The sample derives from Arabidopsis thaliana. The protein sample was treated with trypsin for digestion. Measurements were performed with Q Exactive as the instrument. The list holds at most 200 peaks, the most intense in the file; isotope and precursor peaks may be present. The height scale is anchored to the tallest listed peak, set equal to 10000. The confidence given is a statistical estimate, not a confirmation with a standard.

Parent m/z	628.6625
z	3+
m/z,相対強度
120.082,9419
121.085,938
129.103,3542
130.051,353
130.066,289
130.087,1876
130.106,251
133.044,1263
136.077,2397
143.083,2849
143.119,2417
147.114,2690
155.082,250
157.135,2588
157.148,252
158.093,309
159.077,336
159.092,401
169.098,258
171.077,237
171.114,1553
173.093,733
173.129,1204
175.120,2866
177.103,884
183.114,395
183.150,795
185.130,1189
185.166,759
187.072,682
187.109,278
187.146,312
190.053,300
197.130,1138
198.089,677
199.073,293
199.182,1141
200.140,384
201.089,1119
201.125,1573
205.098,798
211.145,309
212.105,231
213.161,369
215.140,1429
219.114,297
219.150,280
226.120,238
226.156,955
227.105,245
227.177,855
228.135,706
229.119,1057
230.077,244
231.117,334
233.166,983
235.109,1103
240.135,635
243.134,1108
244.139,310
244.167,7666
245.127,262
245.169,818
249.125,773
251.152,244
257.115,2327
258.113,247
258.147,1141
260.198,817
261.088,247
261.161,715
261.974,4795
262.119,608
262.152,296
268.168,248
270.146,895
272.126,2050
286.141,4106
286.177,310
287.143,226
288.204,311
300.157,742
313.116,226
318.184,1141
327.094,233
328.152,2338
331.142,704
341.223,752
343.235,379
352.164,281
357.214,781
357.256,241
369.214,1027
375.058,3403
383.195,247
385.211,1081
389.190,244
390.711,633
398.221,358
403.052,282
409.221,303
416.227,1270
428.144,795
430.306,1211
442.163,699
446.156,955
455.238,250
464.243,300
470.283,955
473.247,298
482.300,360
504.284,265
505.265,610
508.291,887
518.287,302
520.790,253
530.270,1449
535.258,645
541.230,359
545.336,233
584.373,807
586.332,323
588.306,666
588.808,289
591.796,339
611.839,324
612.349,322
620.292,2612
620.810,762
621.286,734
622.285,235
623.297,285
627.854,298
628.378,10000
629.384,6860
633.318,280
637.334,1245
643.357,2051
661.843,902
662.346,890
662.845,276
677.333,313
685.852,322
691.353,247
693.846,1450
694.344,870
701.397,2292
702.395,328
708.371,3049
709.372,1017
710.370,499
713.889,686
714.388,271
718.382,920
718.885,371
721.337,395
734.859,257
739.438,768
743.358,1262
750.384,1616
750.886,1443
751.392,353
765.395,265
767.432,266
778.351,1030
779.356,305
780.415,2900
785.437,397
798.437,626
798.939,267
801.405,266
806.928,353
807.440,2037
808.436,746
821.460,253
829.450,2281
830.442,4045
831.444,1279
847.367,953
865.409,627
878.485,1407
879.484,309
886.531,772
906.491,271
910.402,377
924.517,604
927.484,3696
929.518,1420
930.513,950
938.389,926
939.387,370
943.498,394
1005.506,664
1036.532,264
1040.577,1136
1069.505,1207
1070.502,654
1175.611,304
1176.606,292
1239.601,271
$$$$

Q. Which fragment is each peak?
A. 120.082 -> imm(F); 121.085 -> imm(F) M+1; 129.103 -> y1-H2O; 130.087 -> y1-NH3; 143.083 -> b2; 147.114 -> y1; 200.140 -> y2-H2O; 201.125 -> y2-NH3; 272.126 -> b3; 357.214 -> a4; 385.211 -> b4; 535.258 -> y9²⁺; 591.796 -> y10²⁺; 661.843 -> y12-CH4SO²⁺; 662.346 -> y12-CH4SO²⁺ M+1; 662.845 -> y12-CH4SO²⁺ M+2; 693.846 -> y12²⁺; 694.344 -> y12²⁺ M+1; 750.384 -> y6; 751.392 -> y6 M+1; 806.928 -> y14²⁺; 865.409 -> y7; 1005.506 -> y9-CH4SO; 1069.505 -> y9; 1070.502 -> y9 M+1; 1175.611 -> y11-CH4SO; 1176.606 -> y11-CH4SO M+1; 1239.601 -> y11

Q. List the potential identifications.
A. AAEILFGLGFDKEM(ox)QAK (0.99)